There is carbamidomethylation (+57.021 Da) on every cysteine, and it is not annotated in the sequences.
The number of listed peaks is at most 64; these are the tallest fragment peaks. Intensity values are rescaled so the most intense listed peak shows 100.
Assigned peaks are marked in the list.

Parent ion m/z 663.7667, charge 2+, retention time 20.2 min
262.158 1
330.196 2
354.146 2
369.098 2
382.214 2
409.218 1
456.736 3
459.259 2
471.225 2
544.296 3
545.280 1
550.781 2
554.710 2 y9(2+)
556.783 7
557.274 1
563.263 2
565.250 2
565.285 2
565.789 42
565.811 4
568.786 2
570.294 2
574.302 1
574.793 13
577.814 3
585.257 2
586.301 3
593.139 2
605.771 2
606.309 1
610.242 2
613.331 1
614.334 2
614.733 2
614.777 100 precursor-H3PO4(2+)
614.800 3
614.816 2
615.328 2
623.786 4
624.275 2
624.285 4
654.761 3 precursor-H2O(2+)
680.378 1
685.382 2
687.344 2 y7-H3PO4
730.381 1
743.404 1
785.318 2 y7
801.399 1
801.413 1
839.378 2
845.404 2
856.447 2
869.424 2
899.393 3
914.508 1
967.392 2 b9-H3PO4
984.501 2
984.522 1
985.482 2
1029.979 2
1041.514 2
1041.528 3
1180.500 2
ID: AFS[Phospho]RGGS[Phospho]LESR
Probability correct: 0.60
Alternative assignments: AFS[Phospho]RGGSLES[Phospho]R (confidence 0.25)
The peaks do not settle the modification site.
From protein: Proline and serine-rich protein 2 (PROSER2, Q86WR7) | Residues: 25-35 | Organism: Homo sapiens | Precursor neutral mass: 1325.519 Da

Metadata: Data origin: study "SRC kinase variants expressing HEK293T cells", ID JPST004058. The sample is from Homo sapiens. Experimental condition: strain: HEK293T; material: cell lysate; extract: TiO2 phosphopeptide enrichment. The protease used was trypsin.